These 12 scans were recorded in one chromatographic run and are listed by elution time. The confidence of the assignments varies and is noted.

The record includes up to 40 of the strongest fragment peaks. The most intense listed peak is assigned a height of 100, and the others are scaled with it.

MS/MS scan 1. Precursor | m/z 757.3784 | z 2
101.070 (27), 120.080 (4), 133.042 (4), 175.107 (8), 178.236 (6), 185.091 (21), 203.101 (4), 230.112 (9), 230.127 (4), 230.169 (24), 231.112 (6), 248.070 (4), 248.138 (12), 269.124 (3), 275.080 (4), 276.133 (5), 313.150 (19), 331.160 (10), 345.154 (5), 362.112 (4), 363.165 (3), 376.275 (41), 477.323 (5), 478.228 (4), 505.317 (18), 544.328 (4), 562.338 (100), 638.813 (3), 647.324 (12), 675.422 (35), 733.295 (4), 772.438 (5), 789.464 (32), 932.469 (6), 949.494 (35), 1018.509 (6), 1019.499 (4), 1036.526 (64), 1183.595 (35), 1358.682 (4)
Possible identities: unassigned

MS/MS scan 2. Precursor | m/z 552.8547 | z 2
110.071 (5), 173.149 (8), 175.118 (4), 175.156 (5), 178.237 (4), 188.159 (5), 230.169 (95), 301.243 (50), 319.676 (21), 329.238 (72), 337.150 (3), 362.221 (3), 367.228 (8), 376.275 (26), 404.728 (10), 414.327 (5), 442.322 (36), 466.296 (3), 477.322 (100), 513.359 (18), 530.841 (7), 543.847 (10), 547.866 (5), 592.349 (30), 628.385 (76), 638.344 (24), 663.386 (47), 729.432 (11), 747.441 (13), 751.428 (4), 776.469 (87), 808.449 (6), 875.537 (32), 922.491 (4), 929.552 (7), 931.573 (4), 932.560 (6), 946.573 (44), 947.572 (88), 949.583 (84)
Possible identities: no confident match

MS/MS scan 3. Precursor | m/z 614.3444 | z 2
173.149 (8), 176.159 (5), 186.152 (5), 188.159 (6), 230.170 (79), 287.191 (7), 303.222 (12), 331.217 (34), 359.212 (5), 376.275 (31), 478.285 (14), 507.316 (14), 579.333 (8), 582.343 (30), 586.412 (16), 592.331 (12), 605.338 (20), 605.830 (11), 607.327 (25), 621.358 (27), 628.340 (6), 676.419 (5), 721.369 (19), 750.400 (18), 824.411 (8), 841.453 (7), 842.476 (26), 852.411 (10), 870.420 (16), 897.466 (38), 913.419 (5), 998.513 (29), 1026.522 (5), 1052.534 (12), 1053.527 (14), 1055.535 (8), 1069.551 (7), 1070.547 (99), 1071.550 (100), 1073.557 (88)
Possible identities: not identified

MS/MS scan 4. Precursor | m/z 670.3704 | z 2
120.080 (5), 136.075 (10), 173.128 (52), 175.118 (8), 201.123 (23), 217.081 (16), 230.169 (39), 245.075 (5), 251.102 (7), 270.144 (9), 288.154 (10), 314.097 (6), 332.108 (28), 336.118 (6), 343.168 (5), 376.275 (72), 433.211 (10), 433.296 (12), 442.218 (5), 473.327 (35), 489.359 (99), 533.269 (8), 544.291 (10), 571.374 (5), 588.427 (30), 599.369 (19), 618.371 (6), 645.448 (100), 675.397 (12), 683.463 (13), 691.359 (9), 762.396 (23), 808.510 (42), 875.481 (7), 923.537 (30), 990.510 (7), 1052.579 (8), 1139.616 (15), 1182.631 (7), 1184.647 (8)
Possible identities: none found

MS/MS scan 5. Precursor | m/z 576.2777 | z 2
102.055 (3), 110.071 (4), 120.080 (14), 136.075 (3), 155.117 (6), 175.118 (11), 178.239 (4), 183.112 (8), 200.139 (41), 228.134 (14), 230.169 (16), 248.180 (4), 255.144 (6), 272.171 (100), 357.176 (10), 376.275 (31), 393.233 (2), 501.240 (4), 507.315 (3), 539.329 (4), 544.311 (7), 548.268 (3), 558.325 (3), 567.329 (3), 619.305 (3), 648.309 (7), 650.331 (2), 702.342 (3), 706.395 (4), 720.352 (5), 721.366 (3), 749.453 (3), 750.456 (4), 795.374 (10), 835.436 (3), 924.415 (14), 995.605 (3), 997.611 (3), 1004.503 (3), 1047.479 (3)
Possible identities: no confident match

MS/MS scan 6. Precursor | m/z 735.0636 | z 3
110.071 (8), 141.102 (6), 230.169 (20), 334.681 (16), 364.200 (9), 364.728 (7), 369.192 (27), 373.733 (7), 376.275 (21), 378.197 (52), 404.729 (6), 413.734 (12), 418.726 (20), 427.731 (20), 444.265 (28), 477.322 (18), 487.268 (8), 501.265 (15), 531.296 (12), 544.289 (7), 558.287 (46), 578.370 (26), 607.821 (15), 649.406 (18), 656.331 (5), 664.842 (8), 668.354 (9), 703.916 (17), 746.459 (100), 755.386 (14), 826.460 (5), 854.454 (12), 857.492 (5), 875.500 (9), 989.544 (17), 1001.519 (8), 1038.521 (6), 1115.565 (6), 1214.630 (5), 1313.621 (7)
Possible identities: not identified

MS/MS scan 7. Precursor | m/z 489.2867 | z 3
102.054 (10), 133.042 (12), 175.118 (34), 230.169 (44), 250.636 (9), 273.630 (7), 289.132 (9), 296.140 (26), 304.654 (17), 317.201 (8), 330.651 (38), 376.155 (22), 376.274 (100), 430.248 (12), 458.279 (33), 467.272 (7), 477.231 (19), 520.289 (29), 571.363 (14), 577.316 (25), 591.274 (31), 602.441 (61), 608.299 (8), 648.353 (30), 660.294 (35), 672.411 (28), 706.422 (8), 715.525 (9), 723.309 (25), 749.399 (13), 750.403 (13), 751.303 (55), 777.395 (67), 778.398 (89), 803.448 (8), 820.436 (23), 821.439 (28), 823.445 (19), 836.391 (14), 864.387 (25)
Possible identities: no reliable match

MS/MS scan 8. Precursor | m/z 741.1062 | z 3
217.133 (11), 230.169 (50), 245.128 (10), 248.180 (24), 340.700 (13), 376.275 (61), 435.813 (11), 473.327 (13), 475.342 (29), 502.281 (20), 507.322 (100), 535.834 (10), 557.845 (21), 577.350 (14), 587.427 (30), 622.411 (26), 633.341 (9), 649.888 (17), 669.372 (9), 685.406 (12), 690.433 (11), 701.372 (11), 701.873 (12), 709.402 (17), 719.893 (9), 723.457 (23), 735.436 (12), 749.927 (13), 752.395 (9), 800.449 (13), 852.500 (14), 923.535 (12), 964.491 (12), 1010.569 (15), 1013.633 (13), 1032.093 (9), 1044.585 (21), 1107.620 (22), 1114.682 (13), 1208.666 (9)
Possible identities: no peptide assigned

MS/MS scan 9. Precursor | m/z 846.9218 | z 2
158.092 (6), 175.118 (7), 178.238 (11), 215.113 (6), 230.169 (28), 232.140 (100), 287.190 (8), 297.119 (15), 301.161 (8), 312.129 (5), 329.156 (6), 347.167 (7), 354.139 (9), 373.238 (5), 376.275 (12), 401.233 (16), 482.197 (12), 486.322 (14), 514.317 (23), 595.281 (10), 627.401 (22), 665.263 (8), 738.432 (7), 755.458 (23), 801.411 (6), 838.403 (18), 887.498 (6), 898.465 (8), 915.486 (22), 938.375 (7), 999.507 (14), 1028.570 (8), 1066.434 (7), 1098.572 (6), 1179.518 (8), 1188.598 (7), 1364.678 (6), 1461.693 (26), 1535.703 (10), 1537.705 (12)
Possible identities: no peptide assigned

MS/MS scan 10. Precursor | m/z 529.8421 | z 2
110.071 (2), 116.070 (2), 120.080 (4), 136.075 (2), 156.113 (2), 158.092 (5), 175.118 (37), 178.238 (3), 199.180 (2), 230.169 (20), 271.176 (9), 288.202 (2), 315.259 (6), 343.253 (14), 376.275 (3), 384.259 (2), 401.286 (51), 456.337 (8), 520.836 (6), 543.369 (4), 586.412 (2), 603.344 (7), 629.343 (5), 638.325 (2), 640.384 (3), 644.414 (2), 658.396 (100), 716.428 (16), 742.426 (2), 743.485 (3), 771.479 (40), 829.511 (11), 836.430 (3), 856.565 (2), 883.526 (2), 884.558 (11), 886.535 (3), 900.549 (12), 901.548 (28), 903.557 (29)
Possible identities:
1) [TMT6plex]-LISDIIR (good)
Residues the ladder does not order: none
Peak annotations: 175.118 -> y1, 288.202 -> y2, 401.286 -> y3, 603.344 -> y5, 716.428 -> y6, 343.253 -> b1, 456.337 -> b2, 543.369 -> b3, 658.396 -> b4, 771.479 -> b5, 884.558 -> b6, 158.092 -> y1-17, 271.176 -> y2-17, 384.259 -> y3-17, 640.384 -> b4-18, 315.259 -> a1, 743.485 -> a5, 856.565 -> a6, 520.836 -> precursor-18^2+, 230.169 -> tag ion

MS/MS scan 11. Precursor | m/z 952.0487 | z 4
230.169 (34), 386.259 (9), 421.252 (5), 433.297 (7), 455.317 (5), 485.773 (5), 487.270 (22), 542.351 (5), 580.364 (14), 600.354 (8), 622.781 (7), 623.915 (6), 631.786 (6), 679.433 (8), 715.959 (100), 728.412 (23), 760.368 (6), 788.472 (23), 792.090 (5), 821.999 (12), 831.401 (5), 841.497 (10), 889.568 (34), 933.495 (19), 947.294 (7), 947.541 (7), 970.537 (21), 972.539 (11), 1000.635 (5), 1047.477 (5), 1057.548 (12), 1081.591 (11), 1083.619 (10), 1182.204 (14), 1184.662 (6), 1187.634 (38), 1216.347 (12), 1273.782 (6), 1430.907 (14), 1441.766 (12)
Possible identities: none found
Some peaks fit a peptide that may have been co-isolated: [TMT6plex]-AADLQLEITQEPHEK[TMT6plex]PDPSK[TMT6plex]PLVFGK[TMT6plex] (4+, m/z 951.80): 433.297 -> y2, 487.270 -> b3, 580.364 -> y3, 600.354 -> b4, 679.433 -> y4, 728.412 -> b5, 841.497 -> b6, 889.568 -> y6, 970.537 -> b7, 1083.619 -> b8, 1430.907 -> y9, 1441.766 -> b11

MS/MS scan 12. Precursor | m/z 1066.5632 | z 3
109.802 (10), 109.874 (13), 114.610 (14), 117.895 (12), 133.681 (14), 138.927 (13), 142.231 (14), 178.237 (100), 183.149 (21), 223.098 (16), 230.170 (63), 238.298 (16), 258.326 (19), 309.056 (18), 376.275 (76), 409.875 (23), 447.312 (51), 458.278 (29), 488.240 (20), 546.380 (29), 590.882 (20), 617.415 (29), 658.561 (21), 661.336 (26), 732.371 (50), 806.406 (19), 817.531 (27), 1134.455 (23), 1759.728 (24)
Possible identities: unassigned

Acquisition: Sample origin: Felis catus. The study profiles metabolic reprogramming in the kidneys of domestic cats with spontaneous chronic kidney disease, comparing healthy controls, early-stage (IRIS 1/2) and late-stage (IRIS 3/4) CKD. Renal cortex and medulla proteomes were measured with TMT 6-plex multiplexing, with pooled reference channels in every set, alongside serum metabolomics and tissue RNA-seq. Conditions of this sample: material: kidney cortex. Cleaved with trypsin. Mass spectrometer: Orbitrap Fusion Lumos.